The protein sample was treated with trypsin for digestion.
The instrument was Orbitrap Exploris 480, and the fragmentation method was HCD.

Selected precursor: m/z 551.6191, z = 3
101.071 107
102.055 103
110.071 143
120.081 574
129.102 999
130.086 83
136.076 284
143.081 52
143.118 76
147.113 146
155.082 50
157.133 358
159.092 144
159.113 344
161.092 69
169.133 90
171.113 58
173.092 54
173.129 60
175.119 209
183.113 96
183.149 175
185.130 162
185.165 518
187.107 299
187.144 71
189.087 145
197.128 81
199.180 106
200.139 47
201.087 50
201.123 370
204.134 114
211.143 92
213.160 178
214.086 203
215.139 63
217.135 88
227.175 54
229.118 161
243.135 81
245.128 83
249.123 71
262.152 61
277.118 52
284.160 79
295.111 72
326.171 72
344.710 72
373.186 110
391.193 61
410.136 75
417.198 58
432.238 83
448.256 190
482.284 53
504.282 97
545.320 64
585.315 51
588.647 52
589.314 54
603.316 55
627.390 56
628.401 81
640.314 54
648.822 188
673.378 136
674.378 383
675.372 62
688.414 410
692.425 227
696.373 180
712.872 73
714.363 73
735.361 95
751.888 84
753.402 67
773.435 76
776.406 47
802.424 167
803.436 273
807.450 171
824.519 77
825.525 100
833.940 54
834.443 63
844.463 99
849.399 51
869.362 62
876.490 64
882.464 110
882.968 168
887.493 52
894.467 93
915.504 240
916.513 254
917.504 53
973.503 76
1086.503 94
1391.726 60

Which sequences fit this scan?
DIKPLDAWEHPFGK
Chance of being right: 98%

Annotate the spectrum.
147.11	y(1)
204.13	y(2)
448.26	y(4)
585.32	y(5)
714.36	y(6)
1086.50	y(9)
648.82	y(11)++
712.87	y(12)++
229.12	b(2)
129.10	y(1)-H2O
130.09	y(1)-NH3
187.11	y(2)-NH3
640.31	y(11)-NH3++
201.12	a(2)
326.17	int(PLD)
102.06	Imm-E
110.07	Imm-H
120.08	Imm-F
159.09	Imm-W

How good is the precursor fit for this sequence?
Calculation gives m/z 551.6192, hence an error of -0.2 ppm.

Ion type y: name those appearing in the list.
y1, y2, y4, y5, y6, y9, y11 and y12.

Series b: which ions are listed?
b2.